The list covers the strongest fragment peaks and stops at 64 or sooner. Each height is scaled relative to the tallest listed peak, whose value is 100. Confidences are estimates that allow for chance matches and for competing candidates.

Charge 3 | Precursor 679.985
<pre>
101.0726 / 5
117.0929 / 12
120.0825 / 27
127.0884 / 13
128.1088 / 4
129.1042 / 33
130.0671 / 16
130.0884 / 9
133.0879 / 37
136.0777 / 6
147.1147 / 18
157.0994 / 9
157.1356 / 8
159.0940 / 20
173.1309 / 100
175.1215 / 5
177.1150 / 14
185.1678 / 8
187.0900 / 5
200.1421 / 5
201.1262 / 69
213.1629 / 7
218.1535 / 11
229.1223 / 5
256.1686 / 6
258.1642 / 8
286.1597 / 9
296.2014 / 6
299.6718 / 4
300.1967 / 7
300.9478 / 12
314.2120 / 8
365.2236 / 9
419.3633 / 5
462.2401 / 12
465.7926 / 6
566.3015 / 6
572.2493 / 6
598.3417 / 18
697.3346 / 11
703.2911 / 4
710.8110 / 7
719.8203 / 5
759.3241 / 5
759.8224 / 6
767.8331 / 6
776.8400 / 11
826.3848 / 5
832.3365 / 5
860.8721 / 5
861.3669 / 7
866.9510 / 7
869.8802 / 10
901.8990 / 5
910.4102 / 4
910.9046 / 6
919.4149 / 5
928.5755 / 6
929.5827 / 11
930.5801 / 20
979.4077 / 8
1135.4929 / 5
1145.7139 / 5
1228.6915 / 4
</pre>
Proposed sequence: TVVWNGPMGVFEMSNFAK, carrying an aluminium ion in place of three protons (+23.958 Da) at an undetermined site
Match confidence: 90%
Protein: Phosphoglycerate kinase (pgk, A0A5F0N648); Protein's organism: Carnobacterium divergens
Peaks accounted for: 147.1147 is y1, 218.1535 is y2, 365.2236 is y3, 566.3015 is y5, 719.8203 is y13^2, 776.8400 is y14^2, 869.8802 is y15^2, 919.4149 is y16^2, 201.1262 is b2, 300.1967 is b3, 129.1042 is y1-H2O, 130.0884 is y1-NH3, 200.1421 is y2-H2O, 462.2401 is y4-NH3, 832.3365 is y7-H2O, 979.4077 is y8-H2O, 1135.4929 is y10-H2O, 710.8110 is y13-H2O^2, 767.8331 is y14-H2O^2, 860.8721 is y15-H2O^2, 861.3669 is y15-NH3^2, 910.4102 is y16-H2O^2, 910.9046 is y16-NH3^2, 173.1309 is a2, 157.0994 is internal GV, 258.1642 is internal VW-CO, 286.1597 is internal VW, 120.0825 is F immonium, 159.0940 is W immonium

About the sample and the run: Sample conditions: material: bacterial cells; medium: meat simulation medium; time: exponential growth phase. Digestion was done with trypsin. These are HCD spectra acquired on Q Exactive HF-X.